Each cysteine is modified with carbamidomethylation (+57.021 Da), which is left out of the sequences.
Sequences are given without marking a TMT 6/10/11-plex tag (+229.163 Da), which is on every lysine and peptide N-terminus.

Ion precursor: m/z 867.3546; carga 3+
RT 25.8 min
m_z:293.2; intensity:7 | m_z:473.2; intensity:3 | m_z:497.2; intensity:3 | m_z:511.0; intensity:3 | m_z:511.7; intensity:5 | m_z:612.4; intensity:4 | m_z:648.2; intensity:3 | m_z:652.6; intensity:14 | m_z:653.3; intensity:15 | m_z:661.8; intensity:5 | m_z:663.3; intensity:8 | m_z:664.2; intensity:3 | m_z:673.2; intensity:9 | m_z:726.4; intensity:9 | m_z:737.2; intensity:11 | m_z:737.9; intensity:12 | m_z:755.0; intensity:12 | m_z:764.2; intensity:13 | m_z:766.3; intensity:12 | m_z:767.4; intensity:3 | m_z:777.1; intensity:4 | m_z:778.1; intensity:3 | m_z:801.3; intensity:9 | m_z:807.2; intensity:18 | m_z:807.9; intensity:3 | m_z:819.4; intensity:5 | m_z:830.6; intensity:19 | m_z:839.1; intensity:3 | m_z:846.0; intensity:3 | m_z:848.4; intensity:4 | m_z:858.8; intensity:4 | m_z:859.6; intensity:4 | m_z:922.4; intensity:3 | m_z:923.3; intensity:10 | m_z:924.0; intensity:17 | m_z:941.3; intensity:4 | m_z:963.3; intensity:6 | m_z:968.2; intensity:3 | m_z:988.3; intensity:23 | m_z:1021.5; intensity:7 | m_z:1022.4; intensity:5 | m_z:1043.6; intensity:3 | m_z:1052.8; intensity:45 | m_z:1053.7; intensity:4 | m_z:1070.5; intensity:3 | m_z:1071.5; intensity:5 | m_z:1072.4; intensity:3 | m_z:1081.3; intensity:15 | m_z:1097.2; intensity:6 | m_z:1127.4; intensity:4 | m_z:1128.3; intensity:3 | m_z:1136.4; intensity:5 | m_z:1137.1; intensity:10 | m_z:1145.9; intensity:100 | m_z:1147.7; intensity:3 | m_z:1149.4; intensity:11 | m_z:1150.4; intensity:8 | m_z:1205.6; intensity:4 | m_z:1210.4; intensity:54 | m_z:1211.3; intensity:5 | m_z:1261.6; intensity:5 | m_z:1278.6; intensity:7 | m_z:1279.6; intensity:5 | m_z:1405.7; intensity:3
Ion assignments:
| m/z | ion |
|---|---|
| 293.2 | y2-H2O+ |
| 497.2 | y4+ |
| 726.4 | b11++ |
| 737.2 | y6-H2O+ |
| 755.0 | b12++ or y6+ |
| 766.3 | b4+ |
| 767.4 | b4+ M+1 |
| 830.6 | b13++ |
| 922.4 | b6+ |
| 923.3 | y8-H2O+ or b15++ |
| 941.3 | y8+ |
| 988.3 | b16++ |
| 1021.5 | b7+ |
| 1022.4 | b7+ M+1 |
| 1052.8 | b17++ |
| 1081.3 | b18++ |
| 1145.9 | b19++ |
| 1149.4 | y10+ |
| 1150.4 | y10+ M+1 |
| 1205.6 | b9-H2O+ |
| 1210.4 | b20++ |
| 1278.6 | y11+ |
| 1279.6 | y11+ M+1 |
Shortlist:
1. DYEEVGVDSVEGEGEEEGEEY and a sodium ion in place of a proton (+21.982 Da), position not fixed by the fragments: tentative, 40%

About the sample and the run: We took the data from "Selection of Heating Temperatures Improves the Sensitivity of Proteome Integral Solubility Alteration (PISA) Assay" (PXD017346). The sample is from Homo sapiens. Lysates reduced (TCEP), alkylated (iodoacetamide), SP3 on-bead Lys-C/trypsin digestion, TMT labelling, pooling, high-pH reversed-phase fractionation into 24 fractions; LC-MS/MS with FAIMS on Orbitrap Fusion. Conditions of this sample: material: cell line lysate. Digestion enzyme: trypsin. Spectra were acquired by CID fragmentation; the instrument was Orbitrap Fusion. MS2 resolution: low (0.5 m/z tolerance).